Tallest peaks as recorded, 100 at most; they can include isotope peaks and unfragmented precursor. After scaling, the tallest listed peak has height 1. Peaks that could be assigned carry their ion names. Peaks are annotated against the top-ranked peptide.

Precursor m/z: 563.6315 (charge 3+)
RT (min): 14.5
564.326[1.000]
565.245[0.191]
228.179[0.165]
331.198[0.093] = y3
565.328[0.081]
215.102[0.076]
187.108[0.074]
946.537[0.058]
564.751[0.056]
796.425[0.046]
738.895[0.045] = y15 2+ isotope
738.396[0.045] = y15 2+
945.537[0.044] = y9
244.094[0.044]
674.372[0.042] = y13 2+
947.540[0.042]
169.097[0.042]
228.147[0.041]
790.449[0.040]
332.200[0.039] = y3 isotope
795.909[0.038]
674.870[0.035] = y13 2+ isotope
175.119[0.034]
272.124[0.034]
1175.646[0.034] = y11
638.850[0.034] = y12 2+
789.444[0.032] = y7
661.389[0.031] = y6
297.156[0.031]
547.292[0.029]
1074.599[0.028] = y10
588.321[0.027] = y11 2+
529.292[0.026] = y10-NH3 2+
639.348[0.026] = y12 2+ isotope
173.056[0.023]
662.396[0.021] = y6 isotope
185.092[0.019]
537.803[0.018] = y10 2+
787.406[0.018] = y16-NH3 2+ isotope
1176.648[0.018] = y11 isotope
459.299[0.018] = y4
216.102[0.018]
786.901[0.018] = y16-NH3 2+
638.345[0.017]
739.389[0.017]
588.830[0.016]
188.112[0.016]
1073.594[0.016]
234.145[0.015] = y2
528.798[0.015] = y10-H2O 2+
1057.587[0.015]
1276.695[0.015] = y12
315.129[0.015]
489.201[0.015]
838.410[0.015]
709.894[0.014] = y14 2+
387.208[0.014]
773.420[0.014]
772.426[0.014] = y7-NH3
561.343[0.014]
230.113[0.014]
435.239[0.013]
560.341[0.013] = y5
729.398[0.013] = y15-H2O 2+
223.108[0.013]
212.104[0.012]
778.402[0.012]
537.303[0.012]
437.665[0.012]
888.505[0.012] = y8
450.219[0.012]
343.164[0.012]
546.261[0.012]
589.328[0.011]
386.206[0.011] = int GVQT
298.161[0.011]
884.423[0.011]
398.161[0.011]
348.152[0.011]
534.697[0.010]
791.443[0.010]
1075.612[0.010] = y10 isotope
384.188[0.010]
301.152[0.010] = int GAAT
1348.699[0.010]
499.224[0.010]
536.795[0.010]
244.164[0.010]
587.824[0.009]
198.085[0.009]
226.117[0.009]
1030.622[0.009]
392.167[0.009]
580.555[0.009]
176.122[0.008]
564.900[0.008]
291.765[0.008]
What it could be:
1. VNGAATTQ(deam)GVQTTKPSK | weak
2. VNGAATTQGVQ(deam)TTKPSK | weak
Organism: Equus caballus | Measured neutral mass: 1687.873 Da

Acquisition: Sampled organism(s): Equus caballus. Sample conditions: material: seminal plasma. Digestion protease: trypsin. Instrument: Q Exactive HF (fragmentation by HCD).